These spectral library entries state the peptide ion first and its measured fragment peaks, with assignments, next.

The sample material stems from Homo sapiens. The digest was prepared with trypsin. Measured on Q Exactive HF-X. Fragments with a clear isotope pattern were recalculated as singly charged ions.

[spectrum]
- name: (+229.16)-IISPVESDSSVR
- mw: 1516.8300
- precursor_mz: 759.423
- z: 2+
          mz Relative (%)          ion
     110.072           13
     112.087            5 immonium R-NH3
     115.087            3
     120.081            5
     136.076           11
     155.126            4
     156.124            4
     158.093            5       y1-NH3
     173.150            7
     175.119           28           y1
     176.160            5
     186.153            5
     188.160            6
     214.345            6
     230.171          100    whole tag
     248.181            5
     257.162            4       y2-NH3
     315.260           28           a1
     343.255           43           b1
     376.277            9
     428.345            4           a2
     448.253           38           y4
     456.339           20           b2
     500.305            4
     543.372           16           b3
     643.399            4
     650.313            8           y6
     740.497            3
     975.478            4           y9
     976.480            8
    1063.512           13
    1070.595            5           b8
    1176.596           21
    1289.678            4
    1301.879           10
    1343.693            3
    1360.715           19
    1363.723           27
    1518.846           65
    1744.038           22
Posterior probability: 99%

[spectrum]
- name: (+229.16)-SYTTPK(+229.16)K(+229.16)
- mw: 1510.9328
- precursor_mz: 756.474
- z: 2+
          mz Relative (%)          ion
     155.126            2
     156.123            3
     158.130            1
     158.136            2
     173.150            2
     175.119            1
     175.157            1
     176.160            2
     186.153            1
     188.160            2
     230.171           28    whole tag
     289.208            2           a1
     317.203            7           b1
     376.277            6           y1
     452.272            3           a2
     455.318            1
     480.267            4           b2
     581.314            5           b3
     654.367            1           a4
     664.352            1       b4-H2O
     672.462            1
     673.461            5
     675.471            2
     676.470            3
     682.362            6           b4
     830.588           19           y3
     931.636            5           y4
    1032.685            5           y5
    1136.673            3           b6
    1154.686            3
    1195.751            5           y6
    1282.780            4
    1310.791            4
    1338.811            2
    1353.815           17
    1355.821           27
    1467.917            6
    1493.934            4
    1511.944          100    precursor
    1800.126            2
Posterior probability: 99%

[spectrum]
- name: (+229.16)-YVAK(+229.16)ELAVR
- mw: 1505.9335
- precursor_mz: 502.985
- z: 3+
          mz Relative (%)          ion
     110.071           14
     112.087            4 immonium R-NH3
     116.071            4
     120.081            6
     136.076            9   immonium Y
     158.093            9       y1-NH3
     175.119           49           y1
     186.153            4
     188.160            5
     201.124            4
     214.657            4
     230.171           68    whole tag
     248.181            6
     286.152            4
     299.062            5
     303.178           10
     365.239            4           a1
     376.276           14
     393.234           10           b1
     458.309            9           y4
     492.303            7           b2
     848.520            5
     850.530            4
     920.597           11           b4
    1015.649            6           y7
    1021.646            9           a5
    1049.642           38           b5
    1114.718            9           y8
    1134.731            8           a6
    1162.727           27           b6
    1192.691           13
    1196.711            6
    1198.708           12
    1205.769            4           a7
    1233.763           25           b7
    1277.781            7
    1334.800            5
    1348.814           31
    1351.824           67
    1506.947          100    precursor
Posterior probability: 99%

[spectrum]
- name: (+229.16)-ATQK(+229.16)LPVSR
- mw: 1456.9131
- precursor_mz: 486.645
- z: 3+
          mz Relative (%)          ion
     102.055            5
     110.072           21
     112.087            6 immonium R-NH3
     136.076            6
     155.126            5
     158.093            7       y1-NH3
     169.134            6
     173.150            5
     175.120           40           y1
     186.154            5
     188.160            6
     230.171           84    whole tag
     245.125            5       y2-NH3
     272.173           29
     273.213            6           a1
     301.208           10           b1
     313.245            5
     330.271            5
     376.277           10
     458.274           14           y4
     547.342            4
     730.450            6
     859.578            8           a4
     887.574           38           b4
     972.664           12           a5
    1000.659           32           b5
    1143.671           13
    1147.692            5
    1149.688            9
    1157.726            8           y8
    1160.672            7
    1168.785            8           a7
    1196.783            6           b7
    1228.762            8
    1283.788            8
    1285.783            7
    1300.800           72
    1303.807           32
    1439.914            6
    1457.925          100    precursor
Posterior probability: 99%